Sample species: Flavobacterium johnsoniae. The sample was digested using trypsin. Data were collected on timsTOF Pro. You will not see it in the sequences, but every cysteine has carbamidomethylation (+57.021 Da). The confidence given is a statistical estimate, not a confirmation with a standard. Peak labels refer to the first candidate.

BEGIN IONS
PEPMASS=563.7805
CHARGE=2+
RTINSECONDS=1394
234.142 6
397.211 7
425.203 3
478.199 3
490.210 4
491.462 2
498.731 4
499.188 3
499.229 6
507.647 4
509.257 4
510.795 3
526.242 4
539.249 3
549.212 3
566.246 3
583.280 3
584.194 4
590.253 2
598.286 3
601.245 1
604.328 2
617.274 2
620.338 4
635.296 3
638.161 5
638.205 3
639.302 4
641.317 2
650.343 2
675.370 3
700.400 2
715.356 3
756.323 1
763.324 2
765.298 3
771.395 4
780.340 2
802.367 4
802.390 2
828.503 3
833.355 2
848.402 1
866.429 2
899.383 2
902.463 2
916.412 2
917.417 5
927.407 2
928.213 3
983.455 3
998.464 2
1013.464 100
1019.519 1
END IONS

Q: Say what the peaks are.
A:
1013.464 → y8
397.211 → y3
234.142 → y2
802.367 → y6
639.302 → y5
498.731 → y8-NH3++
916.412 → y7
899.383 → y7-NH3

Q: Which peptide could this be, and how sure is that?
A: IPNYNQYSK
Probability: 99%

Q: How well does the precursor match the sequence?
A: Calculated m/z: 563.7800; error: +0.9 ppm.